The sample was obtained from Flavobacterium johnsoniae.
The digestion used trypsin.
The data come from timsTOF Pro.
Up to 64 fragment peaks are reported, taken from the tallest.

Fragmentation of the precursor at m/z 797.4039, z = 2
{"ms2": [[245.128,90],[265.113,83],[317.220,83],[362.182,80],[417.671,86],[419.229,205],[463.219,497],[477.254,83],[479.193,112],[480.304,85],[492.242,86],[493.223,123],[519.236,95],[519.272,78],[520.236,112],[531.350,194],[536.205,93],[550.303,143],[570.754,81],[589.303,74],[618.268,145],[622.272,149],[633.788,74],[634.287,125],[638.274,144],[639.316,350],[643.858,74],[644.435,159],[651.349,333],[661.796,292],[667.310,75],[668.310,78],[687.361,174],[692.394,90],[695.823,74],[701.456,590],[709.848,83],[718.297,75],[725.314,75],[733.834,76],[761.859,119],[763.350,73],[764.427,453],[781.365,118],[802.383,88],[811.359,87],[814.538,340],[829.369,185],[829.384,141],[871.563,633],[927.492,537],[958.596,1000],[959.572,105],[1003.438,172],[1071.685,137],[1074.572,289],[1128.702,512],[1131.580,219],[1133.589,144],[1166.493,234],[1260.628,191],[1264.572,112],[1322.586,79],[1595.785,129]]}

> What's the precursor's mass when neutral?
1592.793 Da [(m/z − 1.00728) × 2].

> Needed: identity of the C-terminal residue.
Arginine, i.e. R.

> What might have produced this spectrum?
YGIEGFYLTDLFR
Assignment confidence: 0.99

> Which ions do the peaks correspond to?
463.219 (b4) | 492.242 (a5) | 520.236 (b5) | 550.303 (y4) | 639.316 (a6) | 651.349 (y5) | 667.310 (b6) | 687.361 (y11^2) | 764.427 (y6) | 927.492 (y7) | 1074.572 (y8) | 1131.580 (y9) | 1260.628 (y10)

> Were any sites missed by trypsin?
Zero missed sites.

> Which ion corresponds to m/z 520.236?
What appears at m/z 520.236 is b5, namely the first 5 residues (YGIEG), charge 1+.